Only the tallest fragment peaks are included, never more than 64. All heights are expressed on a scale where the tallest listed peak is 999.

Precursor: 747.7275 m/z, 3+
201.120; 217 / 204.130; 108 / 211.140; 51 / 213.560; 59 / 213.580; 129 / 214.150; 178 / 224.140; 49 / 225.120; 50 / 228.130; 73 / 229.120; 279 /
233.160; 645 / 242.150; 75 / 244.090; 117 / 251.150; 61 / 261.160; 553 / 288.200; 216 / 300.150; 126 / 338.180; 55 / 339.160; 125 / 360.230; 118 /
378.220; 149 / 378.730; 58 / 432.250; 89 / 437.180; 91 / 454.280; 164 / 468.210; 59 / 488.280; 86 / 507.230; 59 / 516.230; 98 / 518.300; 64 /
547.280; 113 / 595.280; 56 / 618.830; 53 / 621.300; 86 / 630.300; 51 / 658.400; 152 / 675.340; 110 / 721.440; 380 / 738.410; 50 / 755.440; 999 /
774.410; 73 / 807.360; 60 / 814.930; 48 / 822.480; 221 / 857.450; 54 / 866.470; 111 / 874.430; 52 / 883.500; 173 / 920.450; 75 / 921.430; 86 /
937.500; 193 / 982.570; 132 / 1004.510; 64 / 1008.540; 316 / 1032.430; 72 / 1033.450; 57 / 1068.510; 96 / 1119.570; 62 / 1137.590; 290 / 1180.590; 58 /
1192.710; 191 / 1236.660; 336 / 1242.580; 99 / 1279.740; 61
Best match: QLNEQPDHSPLVQPGLAELR
Reliability: 99%
Formula: C97H157N29O32 | Theoretical neutral mass: 2240.1549 Da | Share of listed intensity explained: 37% | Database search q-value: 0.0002 | Stretches of unproven order: Q1-L2, N3-Q5, P6-H8, P10-L11, G15-L16, A17-E18, L19-R20
Annotation:
201.120; 217 unassigned / 204.130; 108 unassigned / 211.140; 51 unassigned / 213.560; 59 unassigned / 213.580; 129 unassigned / 214.150; 178 unassigned / 224.140; 49 b2-H2O / 225.120; 50 b2-NH3 / 228.130; 73 unassigned / 229.120; 279 unassigned /
233.160; 645 unassigned / 242.150; 75 b2 / 244.090; 117 unassigned / 251.150; 61 unassigned / 261.160; 553 unassigned / 288.200; 216 y2 / 300.150; 126 unassigned / 338.180; 55 b3-H2O / 339.160; 125 b3-NH3 / 360.230; 118 unassigned /
378.220; 149 y7++ / 378.730; 58 unassigned / 432.250; 89 unassigned / 437.180; 91 int PDHS / 454.280; 164 unassigned / 468.210; 59 b4-NH3 / 488.280; 86 y4 / 507.230; 59 unassigned / 516.230; 98 b9-H2O++ / 518.300; 64 unassigned /
547.280; 113 unassigned / 595.280; 56 b5-H2O / 618.830; 53 unassigned / 621.300; 86 b11-H2O++ / 630.300; 51 b11++ / 658.400; 152 y6 / 675.340; 110 unassigned / 721.440; 380 unassigned / 738.410; 50 y7-NH3 / 755.440; 999 y7 /
774.410; 73 unassigned / 807.360; 60 b7-H2O / 814.930; 48 y15++ / 822.480; 221 unassigned / 857.450; 54 unassigned / 866.470; 111 y8-NH3 / 874.430; 52 unassigned / 883.500; 173 y8 / 920.450; 75 unassigned / 921.430; 86 unassigned /
937.500; 193 unassigned / 982.570; 132 y9 / 1004.510; 64 unassigned / 1008.540; 316 unassigned / 1032.430; 72 b9-NH3 / 1033.450; 57 unassigned / 1068.510; 96 unassigned / 1119.570; 62 unassigned / 1137.590; 290 unassigned / 1180.590; 58 unassigned /
1192.710; 191 y11 / 1236.660; 336 unassigned / 1242.580; 99 b11-NH3 / 1279.740; 61 y12

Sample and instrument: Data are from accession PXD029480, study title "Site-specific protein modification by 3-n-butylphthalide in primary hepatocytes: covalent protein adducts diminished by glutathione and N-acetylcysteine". organism=Rattus norvegicus. The study compares the hepatotoxicity of 3-n-butylphthalide and its major metabolites in primary human and rat hepatocytes, and maps covalent protein adducts formed by the reactive metabolite 3-OH-NBP. It also tests whether glutathione or N-acetylcysteine reduces these adducts. The single deposited run appears to be a control sample from rat hepatocytes. The protein sample was treated with trypsin for digestion. MS/MS acquired on Q Exactive HF-X.